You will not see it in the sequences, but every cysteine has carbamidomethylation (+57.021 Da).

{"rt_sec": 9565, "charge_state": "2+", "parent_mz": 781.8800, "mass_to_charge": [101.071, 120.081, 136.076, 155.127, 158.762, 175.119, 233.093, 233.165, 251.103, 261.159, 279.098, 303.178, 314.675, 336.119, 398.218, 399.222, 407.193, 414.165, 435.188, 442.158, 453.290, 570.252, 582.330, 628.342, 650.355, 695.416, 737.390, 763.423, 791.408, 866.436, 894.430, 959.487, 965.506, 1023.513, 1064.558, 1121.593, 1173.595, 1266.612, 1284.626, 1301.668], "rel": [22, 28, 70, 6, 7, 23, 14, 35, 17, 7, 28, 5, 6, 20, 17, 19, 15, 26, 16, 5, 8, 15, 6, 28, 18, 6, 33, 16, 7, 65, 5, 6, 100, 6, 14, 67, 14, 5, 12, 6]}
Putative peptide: YN[+0.9840]YGVVESFTVQR [0.99]
Elemental formula: C71H103N17O23; Theoretical neutral mass: 1561.7413 Da; Explained intensity: 68%; From protein: HLA class II histocompatibility antigen, DR beta 4 chain (HLA-DRB4, P13762); Protein's organism: Homo sapiens; Measured neutral mass: 1561.745 Da
Annotation: 101.07 = immonium Q; 120.08 = immonium F; 136.08 = immonium Y; 175.12 = y1; 251.10 = a2; 279.10 = b2; 303.18 = y2; 336.12 = int N[+0.9840]YG; 414.17 = a3; 435.19 = int N[+0.9840]YGV; 442.16 = b3; 650.36 = y5; 737.39 = y6; 866.44 = y7; 965.51 = y8; 1064.56 = y9; 1121.59 = y10

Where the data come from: Material from Homo sapiens was analysed. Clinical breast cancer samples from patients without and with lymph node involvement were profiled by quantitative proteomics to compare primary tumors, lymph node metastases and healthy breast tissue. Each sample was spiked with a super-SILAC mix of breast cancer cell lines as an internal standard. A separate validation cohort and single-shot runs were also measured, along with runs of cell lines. Protein digestion was performed with trypsin. Note that fragmentation was by HCD.